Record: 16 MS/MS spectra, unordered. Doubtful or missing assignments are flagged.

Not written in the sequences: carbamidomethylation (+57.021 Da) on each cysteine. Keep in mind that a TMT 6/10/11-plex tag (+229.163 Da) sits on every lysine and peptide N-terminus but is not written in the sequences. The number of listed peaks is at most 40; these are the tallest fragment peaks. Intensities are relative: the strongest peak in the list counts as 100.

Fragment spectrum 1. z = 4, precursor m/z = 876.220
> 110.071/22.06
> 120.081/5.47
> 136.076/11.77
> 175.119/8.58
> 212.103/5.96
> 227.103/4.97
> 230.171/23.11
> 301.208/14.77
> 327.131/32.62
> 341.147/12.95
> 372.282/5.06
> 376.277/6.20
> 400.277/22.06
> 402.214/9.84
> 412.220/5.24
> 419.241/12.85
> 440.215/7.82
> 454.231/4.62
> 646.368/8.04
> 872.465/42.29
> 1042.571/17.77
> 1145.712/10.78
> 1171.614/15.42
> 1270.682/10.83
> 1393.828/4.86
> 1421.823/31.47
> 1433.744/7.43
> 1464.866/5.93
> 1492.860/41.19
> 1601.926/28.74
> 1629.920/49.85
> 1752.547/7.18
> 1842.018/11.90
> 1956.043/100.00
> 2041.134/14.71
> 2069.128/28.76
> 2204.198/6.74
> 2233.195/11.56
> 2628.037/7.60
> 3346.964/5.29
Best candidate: AVPYQKFEAHPNDLYVEGLPENIPFR
Reliability: 0.99
Alternative assignments: nothing close
Intensity explained: 91%
Bond coverage: 15 of 25
Species: Homo sapiens
Neutral mass: 3500.851 Da
Residues the ladder does not order: P3-K6, F7-E8, P11-D13, G18-L19, P20-E21, N22-I23, P24-F25
Ion assignments: 1956.043: b13 | 1629.920: b10 | 872.465: y7 | 1492.860: b9 | 327.131: int PND | 1421.823: b8 | 2069.128: b14 | 1601.926: a10 | 230.171: cleaved tag | 110.071: immonium H | 400.277: b2 | 1042.571: y9 | 1171.614: y10 | 301.208: b1 | 2041.134: a14 | 341.147: int PEN | 419.241: y3 | 136.076: immonium Y | 1270.682: y11 | 1145.712: b6 | 402.214: y3-NH3 | 175.119: y1 | 646.368: y5 | 440.215: int PNDL | 1433.744: y12 | 212.103: int PN | 1464.866: a9 | 120.081: immonium F | 372.282: a2 | 227.103: int PE | 1393.828: a8 | 454.231: int LPEN

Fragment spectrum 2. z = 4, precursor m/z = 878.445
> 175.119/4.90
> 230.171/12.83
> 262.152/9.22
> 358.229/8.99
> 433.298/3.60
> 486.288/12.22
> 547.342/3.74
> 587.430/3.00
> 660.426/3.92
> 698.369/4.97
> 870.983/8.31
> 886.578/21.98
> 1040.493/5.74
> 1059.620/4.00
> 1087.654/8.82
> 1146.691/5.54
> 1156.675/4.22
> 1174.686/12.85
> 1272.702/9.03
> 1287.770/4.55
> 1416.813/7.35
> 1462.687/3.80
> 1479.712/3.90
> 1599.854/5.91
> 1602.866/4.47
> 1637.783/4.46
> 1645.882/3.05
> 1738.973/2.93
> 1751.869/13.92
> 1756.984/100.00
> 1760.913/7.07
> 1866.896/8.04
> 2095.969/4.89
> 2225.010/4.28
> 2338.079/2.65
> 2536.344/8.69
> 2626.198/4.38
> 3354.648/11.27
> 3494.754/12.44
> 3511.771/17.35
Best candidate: KALDSNSLENDDLSAPGREPGHFNPESR
Reliability: 0.90
Alternative assignments: nothing close
Intensity explained: 32%
Bond coverage: 13 of 27
Species: Homo sapiens
Neutral mass: 3509.751 Da
Residues the ladder does not order: A2-D4, S5-N6, N10-D11, S14-A15, P16-E19, P20-E26
Ion assignments: 886.578: b4 | 1174.686: b7 | 230.171: cleaved tag | 262.152: y2 | 1087.654: b6 | 1416.813: b9 | 1760.913: b12 | 1040.493: y9 | 1146.691: a7 | 175.119: y1 | 1287.770: b8 | 1637.783: y15 | 1156.675: b7-H2O | 1479.712: y13 | 1462.687: y27++ | 1645.882: b11 | 587.430: b1

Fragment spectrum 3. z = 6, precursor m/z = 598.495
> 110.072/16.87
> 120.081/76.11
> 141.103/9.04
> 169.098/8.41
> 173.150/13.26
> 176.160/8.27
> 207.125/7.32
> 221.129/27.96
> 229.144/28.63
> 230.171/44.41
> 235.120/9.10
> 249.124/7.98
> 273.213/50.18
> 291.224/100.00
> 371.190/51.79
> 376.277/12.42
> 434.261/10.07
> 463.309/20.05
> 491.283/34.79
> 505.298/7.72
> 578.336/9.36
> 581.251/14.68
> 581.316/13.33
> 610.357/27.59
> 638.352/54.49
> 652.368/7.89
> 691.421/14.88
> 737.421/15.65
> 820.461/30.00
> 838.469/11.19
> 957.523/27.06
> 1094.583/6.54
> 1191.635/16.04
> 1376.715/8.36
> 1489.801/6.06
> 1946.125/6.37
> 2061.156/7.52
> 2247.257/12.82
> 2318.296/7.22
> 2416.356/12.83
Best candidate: GFGFVTFADPASVDKVLGQPHHELDSK
Reliability: 0.99
Alternative assignments: nothing close
Intensity explained: 64%
Bond coverage: 19 of 26
Species: Homo sapiens
Neutral mass: 3584.926 Da
Residues the ladder does not order: G1-F2, F7-P10, S12-V13, K15-V16, G18-Q19
Ion assignments: 120.081: immonium F | 638.352: b4 | 230.171: cleaved tag | 491.283: b3 | 820.461: y5 | 221.129: int TF-CO | 610.357: a4 | 957.523: y6 | 463.309: y2 | 110.072: immonium H | 1191.635: y8 | 737.421: b5 | 691.421: y4 | 2247.257: y16 | 376.277: y1 | 838.469: b6 | 434.261: b2 | 578.336: y3 | 235.120: int PH | 141.103: int PA-CO | 169.098: int PA | 1376.715: y10 | 249.124: int TF | 2061.156: y14 | 207.125: int PH-CO | 2318.296: y17 | 1094.583: y7 | 1946.125: y13 | 1489.801: y11

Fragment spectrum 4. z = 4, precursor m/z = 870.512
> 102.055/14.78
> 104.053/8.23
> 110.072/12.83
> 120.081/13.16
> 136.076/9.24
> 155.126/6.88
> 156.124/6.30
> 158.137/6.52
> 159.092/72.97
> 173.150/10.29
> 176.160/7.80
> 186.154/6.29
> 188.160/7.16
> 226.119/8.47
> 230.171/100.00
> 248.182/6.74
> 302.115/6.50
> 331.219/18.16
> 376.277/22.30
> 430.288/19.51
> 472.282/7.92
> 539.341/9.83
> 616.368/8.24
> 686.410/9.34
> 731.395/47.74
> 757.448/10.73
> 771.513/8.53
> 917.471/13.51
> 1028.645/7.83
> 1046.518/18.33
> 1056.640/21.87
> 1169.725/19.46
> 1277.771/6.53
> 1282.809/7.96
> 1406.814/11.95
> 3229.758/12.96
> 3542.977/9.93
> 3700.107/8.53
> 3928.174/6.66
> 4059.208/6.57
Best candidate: RVTNVGSLLLTPQENESLFTFLGKK
Reliability: 0.60
Alternative assignments: nothing close
Neutral mass: 3478.019 Da
Ion assignments: 230.171: cleaved tag | 376.277: y1 | 1056.640: b8 | 1169.725: b9 | 102.055: immonium E | 120.081: immonium F | 1282.809: b10 | 472.282: b7++ | 1028.645: a8

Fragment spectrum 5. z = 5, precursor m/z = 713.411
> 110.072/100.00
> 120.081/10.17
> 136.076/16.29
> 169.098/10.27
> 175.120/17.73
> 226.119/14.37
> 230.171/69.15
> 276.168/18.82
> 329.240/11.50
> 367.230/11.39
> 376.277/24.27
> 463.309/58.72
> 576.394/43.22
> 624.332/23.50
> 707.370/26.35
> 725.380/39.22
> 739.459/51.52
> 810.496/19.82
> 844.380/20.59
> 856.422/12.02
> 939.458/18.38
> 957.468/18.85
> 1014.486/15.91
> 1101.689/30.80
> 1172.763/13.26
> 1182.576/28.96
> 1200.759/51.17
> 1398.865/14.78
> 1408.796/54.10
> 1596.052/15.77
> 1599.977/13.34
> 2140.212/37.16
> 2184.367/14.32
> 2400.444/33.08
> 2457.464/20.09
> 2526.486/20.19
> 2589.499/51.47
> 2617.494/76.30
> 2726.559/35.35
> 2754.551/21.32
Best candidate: VQVMGKVPTISINKTDGCHAYLSK
Reliability: 0.90
Alternative assignments: nothing close
Intensity explained: 43%
Bond coverage: 9 of 23
Species: Homo sapiens
Neutral mass: 3562.019 Da
Residues the ladder does not order: Q2-K6, P8-T9, I10-H19
Ion assignments: 110.072: immonium H | 230.171: cleaved tag | 463.309: y2 | 739.459: y4 | 1200.759: b7 | 576.394: y3 | 1101.689: b6 | 376.277: y1 | 810.496: y5 | 136.076: immonium Y | 1398.865: b9 | 1172.763: a7 | 329.240: b1

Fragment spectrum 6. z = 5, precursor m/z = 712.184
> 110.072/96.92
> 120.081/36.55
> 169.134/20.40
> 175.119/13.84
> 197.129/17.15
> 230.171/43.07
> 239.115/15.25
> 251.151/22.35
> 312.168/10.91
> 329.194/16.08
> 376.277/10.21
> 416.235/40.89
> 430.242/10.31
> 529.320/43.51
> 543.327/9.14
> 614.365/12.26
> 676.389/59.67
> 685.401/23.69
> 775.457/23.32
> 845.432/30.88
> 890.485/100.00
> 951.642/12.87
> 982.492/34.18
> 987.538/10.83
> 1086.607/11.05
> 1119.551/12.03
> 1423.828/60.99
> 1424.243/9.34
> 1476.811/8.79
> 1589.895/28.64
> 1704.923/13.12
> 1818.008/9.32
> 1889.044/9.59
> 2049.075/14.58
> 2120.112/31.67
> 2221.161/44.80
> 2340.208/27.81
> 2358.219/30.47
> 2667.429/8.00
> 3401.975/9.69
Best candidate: ADIFVDPVLHTACALDIKHHCAAITPGR
Reliability: 0.99
Alternative assignments: nothing close
Intensity explained: 90%
Bond coverage: 25 of 27
Species: Homo sapiens
Neutral mass: 3555.884 Da
Residues the ladder does not order: A1-D2, P26-G27
Ion assignments: 890.485: b6 | 110.072: immonium H | 676.389: b4 | 2221.161: y18 | 529.320: b3 | 230.171: cleaved tag | 416.235: b2 | 120.081: immonium F | 982.492: y9 | 2120.112: y17 | 845.432: y8 | 2358.219: y19 | 1589.895: y12 | 2340.208: y19-H2O | 685.401: y7 | 775.457: b5 | 251.151: int LH | 169.134: int PV-CO | 197.129: int PV | 329.194: y3 | 239.115: int HT | 2049.075: y16 | 175.119: y1 | 1704.923: y13 | 614.365: y6 | 1119.551: y10 | 1086.607: b8 | 312.168: y3-NH3 | 987.538: b7 | 430.242: y4 | 1889.044: y15 | 1818.008: y14 | 543.327: y5 | 1476.811: y11 | 2667.429: y22

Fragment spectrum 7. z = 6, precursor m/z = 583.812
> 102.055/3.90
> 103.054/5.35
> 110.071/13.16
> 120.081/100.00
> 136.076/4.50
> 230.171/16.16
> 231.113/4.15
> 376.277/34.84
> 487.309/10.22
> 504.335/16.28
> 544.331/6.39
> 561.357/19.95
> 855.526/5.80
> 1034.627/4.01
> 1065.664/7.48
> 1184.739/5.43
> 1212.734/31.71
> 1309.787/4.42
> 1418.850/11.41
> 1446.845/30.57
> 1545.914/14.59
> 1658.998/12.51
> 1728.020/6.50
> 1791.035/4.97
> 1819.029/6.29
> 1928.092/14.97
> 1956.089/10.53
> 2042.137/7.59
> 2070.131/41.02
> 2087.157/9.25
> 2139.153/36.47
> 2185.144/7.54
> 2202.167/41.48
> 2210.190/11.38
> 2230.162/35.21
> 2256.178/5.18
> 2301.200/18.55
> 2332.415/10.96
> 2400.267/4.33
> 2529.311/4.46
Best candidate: EVLAGRPLFPHVLCHNCAVEFNFGQK
Reliability: 0.99
Alternative assignments: nothing close
Intensity explained: 84%
Bond coverage: 17 of 25
Species: Homo sapiens
Neutral mass: 3496.828 Da
Residues the ladder does not order: E1-R6, P7-L8, F21-F23
Ion assignments: 120.081: immonium F | 2202.167: a17 | 2070.131: b16 | 2230.162: b17 | 376.277: y1 | 1212.734: b9 | 1446.845: b11 | 561.357: y3 | 2301.200: b18 | 504.335: y2 | 230.171: cleaved tag | 1928.092: a15 | 1545.914: b12 | 110.071: immonium H | 1658.998: b13 | 1418.850: a11 | 1956.089: b15 | 487.309: y2-NH3 | 2042.137: a16 | 1065.664: b8 | 544.331: y3-NH3 | 1819.029: b14 | 855.526: b6 | 1184.739: a9 | 1791.035: a14 | 2529.311: b20 | 1309.787: b10 | 2400.267: b19 | 102.055: immonium E

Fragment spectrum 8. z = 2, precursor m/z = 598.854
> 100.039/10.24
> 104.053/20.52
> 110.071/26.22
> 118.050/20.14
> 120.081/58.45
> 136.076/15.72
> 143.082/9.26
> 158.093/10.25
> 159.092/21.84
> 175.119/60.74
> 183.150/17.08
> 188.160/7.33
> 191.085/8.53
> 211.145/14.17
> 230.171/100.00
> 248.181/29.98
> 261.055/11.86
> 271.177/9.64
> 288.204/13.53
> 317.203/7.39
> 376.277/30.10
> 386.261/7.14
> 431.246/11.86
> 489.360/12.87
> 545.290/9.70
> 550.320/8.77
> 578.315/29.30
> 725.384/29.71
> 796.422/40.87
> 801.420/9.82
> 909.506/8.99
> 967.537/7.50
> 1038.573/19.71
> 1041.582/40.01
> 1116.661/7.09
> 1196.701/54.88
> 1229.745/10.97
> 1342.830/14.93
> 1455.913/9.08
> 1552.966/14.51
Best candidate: SNFFAIIR
Reliability: 0.99
Alternative assignments: nothing close
Intensity explained: 52%
Bond coverage: 7 of 7
Species: Homo sapiens
Neutral mass: 1195.693 Da
Residues the ladder does not order: none
Ion assignments: 230.171: cleaved tag | 175.119: y1 | 120.081: immonium F | 1196.701: p | 796.422: b5 | 725.384: b4 | 578.315: b3 | 288.204: y2 | 431.246: b2 | 158.093: y1-NH3 | 271.177: y2-NH3 | 909.506: b6 | 550.320: a3 | 317.203: b1

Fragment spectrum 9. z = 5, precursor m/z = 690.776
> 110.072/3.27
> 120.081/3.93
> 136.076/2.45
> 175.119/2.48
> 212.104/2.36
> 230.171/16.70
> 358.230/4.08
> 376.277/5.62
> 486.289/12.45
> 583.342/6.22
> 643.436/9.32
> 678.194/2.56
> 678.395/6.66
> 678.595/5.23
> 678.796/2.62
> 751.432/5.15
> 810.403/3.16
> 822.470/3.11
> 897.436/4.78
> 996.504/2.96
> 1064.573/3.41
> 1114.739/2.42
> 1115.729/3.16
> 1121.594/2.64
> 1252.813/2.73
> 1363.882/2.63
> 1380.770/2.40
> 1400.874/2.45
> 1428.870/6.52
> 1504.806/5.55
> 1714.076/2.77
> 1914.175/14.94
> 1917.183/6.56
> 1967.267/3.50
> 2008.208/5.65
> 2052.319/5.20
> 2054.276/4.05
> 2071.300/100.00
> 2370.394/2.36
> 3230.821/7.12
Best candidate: QGAPPAAGQGGALVELTPTPGGLALVSPYHTHR
Reliability: 0.90
Alternative assignments: nothing close
Intensity explained: 28%
Bond coverage: 12 of 32
Species: Homo sapiens
Neutral mass: 3448.844 Da
Residues the ladder does not order: G2-A3, P5-A6, G8-G10, A12-T19, P20-L25, P28-H32
Ion assignments: 230.171: cleaved tag | 486.289: b3 | 583.342: b4 | 1504.806: y14 | 751.432: b6 | 897.436: y7 | 358.230: b1 | 1064.573: b10 | 110.072: immonium H | 810.403: y6 | 822.470: b7 | 996.504: y8 | 1121.594: b11 | 175.119: y1 | 136.076: immonium Y | 212.104: int PGG

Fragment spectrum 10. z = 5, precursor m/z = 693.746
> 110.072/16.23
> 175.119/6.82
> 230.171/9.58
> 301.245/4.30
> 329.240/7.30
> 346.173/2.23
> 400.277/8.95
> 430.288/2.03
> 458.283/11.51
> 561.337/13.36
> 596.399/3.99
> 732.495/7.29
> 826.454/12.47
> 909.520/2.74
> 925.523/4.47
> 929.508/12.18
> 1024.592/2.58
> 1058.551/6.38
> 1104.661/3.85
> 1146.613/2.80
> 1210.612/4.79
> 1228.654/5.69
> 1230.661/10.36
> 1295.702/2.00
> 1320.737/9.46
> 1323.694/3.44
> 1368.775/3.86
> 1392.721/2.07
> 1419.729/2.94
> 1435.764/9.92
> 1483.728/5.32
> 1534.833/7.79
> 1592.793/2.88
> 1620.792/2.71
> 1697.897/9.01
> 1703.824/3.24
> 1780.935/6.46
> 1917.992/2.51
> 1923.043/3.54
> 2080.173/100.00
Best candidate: GIPVM(+15.99)GHSEGICHM(+15.99)YVDSEASVDKVTR
Reliability: 0.99
Alternative assignments: nothing close
Intensity explained: 39%
Bond coverage: 13 of 26
Species: Homo sapiens
Neutral mass: 3463.694 Da
Residues the ladder does not order: G1-I2, P3-V4, M5-G10, S18-E19, A20-D23, K24-T26
Ion assignments: 110.072: immonium H | 1435.764: y11 | 230.171: cleaved tag | 1320.737: y10 | 1697.897: y13 | 400.277: b2 | 1534.833: y12 | 732.495: y4 | 175.119: y1 | 1780.935: y14-CH4SO | 1483.728: b12 | 1210.612: b10 | 596.399: b4 | 1104.661: y8 | 1323.694: b11 | 1703.824: b14-CH4SO | 1419.729: b12-CH4SO | 1592.793: a13 | 1146.613: b10-CH4SO | 1620.792: b13 | 1917.992: y15-CH4SO | 1295.702: a11

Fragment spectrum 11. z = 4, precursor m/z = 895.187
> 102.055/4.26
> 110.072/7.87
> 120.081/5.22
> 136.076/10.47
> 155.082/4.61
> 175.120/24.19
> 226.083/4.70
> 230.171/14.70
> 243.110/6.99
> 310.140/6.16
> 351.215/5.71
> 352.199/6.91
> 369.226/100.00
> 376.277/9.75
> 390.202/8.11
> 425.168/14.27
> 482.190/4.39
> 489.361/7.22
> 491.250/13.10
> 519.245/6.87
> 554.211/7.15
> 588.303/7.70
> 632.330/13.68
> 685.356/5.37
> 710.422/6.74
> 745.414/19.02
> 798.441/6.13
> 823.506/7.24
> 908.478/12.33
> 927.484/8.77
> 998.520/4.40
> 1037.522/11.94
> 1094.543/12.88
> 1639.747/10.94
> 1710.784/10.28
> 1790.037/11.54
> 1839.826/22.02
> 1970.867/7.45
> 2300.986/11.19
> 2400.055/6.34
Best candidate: CTPPIEASQCHEAEMTDNVNQLLLLDPPR
Reliability: 0.99
Alternative assignments: nothing close
Intensity explained: 69%
Bond coverage: 17 of 28
Species: Homo sapiens
Neutral mass: 3576.719 Da
Residues the ladder does not order: S8-E12, T16-N18, N20-L22, L24-D26
Ion assignments: 369.226: y3 | 175.120: y1 | 1839.826: b14 | 230.171: cleaved tag | 491.250: b2 | 1094.543: y19-NH3++ | 2300.986: b18 | 1639.747: b12 | 1710.784: b13 | 927.484: b6 | 390.202: b1 | 110.072: immonium H | 588.303: b3 | 1970.867: b15 | 823.506: y7 | 243.110: int NQ | 352.199: y3-NH3 | 710.422: y6 | 2400.055: b19 | 310.140: int DPP | 798.441: b5 | 351.215: y3-H2O | 685.356: b4 | 998.520: b7 | 102.055: immonium E

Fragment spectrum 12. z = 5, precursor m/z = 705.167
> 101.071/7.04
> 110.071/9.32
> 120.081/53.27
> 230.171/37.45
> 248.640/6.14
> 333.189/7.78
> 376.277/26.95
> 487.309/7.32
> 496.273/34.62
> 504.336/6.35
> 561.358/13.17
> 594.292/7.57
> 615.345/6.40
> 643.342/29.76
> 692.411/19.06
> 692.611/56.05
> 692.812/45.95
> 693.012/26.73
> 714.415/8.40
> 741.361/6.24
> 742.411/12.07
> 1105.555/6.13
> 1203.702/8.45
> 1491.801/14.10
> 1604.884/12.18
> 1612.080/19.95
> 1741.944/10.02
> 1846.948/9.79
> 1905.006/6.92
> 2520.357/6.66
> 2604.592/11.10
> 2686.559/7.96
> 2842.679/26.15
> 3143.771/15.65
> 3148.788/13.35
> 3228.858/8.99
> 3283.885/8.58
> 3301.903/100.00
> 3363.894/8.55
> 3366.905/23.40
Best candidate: EHFVFTDIDGQVYHLTVEGNSVKDSAR
Reliability: 0.90
Alternative assignments: nothing close
Intensity explained: 35%
Bond coverage: 9 of 26
Species: Homo sapiens
Neutral mass: 3520.799 Da
Residues the ladder does not order: E1-H2, F5-D7, I8-V12, T16-D24, S25-R27
Ion assignments: 120.081: immonium F | 230.171: cleaved tag | 496.273: b2 | 643.342: b3 | 1491.801: y12 | 1604.884: y13 | 742.411: b4 | 1741.944: y14 | 110.071: immonium H | 714.415: a4 | 333.189: y3 | 101.071: immonium Q | 1905.006: y15 | 615.345: a3 | 248.640: b2++ | 1105.555: b7

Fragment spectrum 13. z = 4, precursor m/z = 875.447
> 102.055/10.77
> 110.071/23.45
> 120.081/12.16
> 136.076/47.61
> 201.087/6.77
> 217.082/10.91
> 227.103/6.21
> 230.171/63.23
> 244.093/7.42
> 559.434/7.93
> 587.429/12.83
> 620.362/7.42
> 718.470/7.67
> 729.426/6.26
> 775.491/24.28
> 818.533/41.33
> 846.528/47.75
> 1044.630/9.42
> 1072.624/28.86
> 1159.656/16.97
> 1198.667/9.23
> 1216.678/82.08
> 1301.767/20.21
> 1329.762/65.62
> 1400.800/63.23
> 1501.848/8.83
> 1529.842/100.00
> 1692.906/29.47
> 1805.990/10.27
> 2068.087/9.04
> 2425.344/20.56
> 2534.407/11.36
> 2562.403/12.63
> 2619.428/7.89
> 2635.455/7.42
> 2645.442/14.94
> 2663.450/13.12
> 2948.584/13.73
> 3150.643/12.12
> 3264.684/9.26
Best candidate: KMGAPESGLAEYLFDKHTLGDSDNES
Reliability: 0.99
Alternative assignments: nothing close
Intensity explained: 98%
Bond coverage: 19 of 25
Species: Homo sapiens
Neutral mass: 3497.759 Da
Residues the ladder does not order: P5-E6, F14-D15, L19-D21, S22-D23, E25-S26
Ion assignments: 1529.842: b11 | 1216.678: b8 | 1329.762: b9 | 230.171: cleaved tag | 1400.800: b10 | 846.528: b4 | 136.076: immonium Y | 818.533: a4 | 1692.906: b12 | 1072.624: b6 | 775.491: b3 | 110.071: immonium H | 2425.344: b16 | 1301.767: a9 | 1159.656: b7 | 2645.442: b18-H2O | 2948.584: b21 | 2663.450: b18 | 587.429: b1 | 2562.403: b17 | 120.081: immonium F | 3150.643: b23 | 2534.407: a17 | 217.082: y2-H2O | 102.055: immonium E | 1805.990: b13 | 1044.630: a6 | 3264.684: b24 | 1198.667: b8-H2O | 2068.087: b15 | 1501.848: a11 | 559.434: a1 | 718.470: b2 | 620.362: int FDK | 244.093: int NE | 2635.455: a18 | 201.087: int AE | 227.103: int PE

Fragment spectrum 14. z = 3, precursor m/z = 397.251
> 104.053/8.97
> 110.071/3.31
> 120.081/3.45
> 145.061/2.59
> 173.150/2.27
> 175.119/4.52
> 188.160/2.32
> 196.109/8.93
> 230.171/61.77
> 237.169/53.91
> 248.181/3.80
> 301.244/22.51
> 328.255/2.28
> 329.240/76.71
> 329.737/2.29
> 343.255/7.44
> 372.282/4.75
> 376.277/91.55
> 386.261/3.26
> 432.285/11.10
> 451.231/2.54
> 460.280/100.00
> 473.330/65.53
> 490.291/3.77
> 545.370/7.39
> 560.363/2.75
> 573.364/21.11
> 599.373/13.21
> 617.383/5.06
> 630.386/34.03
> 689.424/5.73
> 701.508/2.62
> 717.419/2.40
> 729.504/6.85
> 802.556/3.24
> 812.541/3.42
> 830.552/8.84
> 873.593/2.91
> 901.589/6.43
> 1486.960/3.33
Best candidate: VMIGSPK
Reliability: 0.99
Alternative assignments: nothing close
Intensity explained: 86%
Bond coverage: 6 of 6
Species: Homo sapiens
Neutral mass: 1188.731 Da
Residues the ladder does not order: none
Ion assignments: 460.280: b2 | 376.277: y1 | 329.240: b1 | 473.330: y2 | 230.171: cleaved tag | 237.169: y2++ | 630.386: b4 | 301.244: a1 | 573.364: b3 | 599.373: y4-H2O | 432.285: a2 | 104.053: immonium M | 545.370: a3 | 689.424: a5 | 617.383: y4 | 560.363: y3 | 145.061: int GS | 717.419: b5

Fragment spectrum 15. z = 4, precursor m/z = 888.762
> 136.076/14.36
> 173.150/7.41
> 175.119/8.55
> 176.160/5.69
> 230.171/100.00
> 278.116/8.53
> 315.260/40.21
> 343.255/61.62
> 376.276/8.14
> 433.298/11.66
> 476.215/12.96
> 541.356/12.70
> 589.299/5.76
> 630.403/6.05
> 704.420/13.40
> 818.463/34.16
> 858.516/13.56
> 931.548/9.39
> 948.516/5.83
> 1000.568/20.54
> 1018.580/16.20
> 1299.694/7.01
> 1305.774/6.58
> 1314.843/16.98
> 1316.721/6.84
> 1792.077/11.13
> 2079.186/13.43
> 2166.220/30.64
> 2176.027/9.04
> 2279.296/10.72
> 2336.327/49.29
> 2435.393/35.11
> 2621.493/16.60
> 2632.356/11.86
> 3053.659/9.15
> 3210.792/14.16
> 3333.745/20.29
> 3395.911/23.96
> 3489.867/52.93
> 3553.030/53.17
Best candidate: IPTYNISVVGLSGTEKEKGQCGIGK
Reliability: 0.99
Alternative assignments: nothing close
Intensity explained: 67%
Bond coverage: 16 of 24
Species: Homo sapiens
Neutral mass: 3551.019 Da
Residues the ladder does not order: P2-T3, G13-E15, K16-E17, G19-I23
Ion assignments: 230.171: cleaved tag | 343.255: b1 | 2336.327: y16 | 315.260: a1 | 2435.393: y17 | 818.463: b5 | 2166.220: y14 | 1000.568: b7-H2O | 2621.493: y19 | 1018.580: b7 | 136.076: immonium Y | 2079.186: y13 | 704.420: b4 | 476.215: int PTYN | 541.356: b3 | 433.298: y2 | 1792.077: y10 | 2279.296: y15 | 931.548: b6 | 278.116: int YN | 376.276: y1 | 1305.774: y8 | 948.516: y7 | 589.299: int PTYNI

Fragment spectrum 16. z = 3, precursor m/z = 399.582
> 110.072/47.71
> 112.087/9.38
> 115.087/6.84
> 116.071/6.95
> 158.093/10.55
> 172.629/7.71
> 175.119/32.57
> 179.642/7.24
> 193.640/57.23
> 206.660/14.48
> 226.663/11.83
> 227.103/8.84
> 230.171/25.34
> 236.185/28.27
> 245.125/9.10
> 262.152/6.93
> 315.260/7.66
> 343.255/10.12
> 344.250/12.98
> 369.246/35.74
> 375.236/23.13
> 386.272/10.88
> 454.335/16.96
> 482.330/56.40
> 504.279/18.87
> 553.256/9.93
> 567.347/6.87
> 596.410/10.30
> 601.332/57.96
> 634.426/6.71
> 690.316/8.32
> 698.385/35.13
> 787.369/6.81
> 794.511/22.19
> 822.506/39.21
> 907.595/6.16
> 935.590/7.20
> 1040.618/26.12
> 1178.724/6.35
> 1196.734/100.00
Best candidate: RLPPELSR
Reliability: 0.99
Alternative assignments: nothing close
Intensity explained: 66%
Bond coverage: 7 of 7
Species: Homo sapiens
Neutral mass: 1195.724 Da
Residues the ladder does not order: none
Ion assignments: 1196.734: p | 601.332: y5 | 193.640: b1++ | 482.330: b2-NH3 | 822.506: b5 | 698.385: y6 | 175.119: y1 | 230.171: cleaved tag | 375.236: y3 | 794.511: a5 | 504.279: y4 | 386.272: b1 | 158.093: y1-NH3 | 596.410: b3 | 112.087: immonium R-NH3 | 245.125: y2-NH3 | 227.103: int PE | 935.590: b6 | 262.152: y2 | 907.595: a6

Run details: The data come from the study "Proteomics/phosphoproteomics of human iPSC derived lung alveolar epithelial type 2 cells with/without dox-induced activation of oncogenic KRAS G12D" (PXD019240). Derived from Homo sapiens. Human iPSC-derived alveolar epithelial type 2 cells (iAEC2s) engineered with a doxycycline-inducible oncogenic KRAS G12D cassette were used to model the earliest events of lung adenocarcinoma initiation. Dox-exposed and vehicle-exposed cells were compared by TMT-labelled deep proteomics and phosphoproteomics; all eight samples were pooled in one TMT set, so every run holds both conditions. Proteins were digested with trypsin. Mass spectrometer: Q Exactive HF-X. Fragment peaks have been charge-reduced to 1+ wherever their charge could be determined.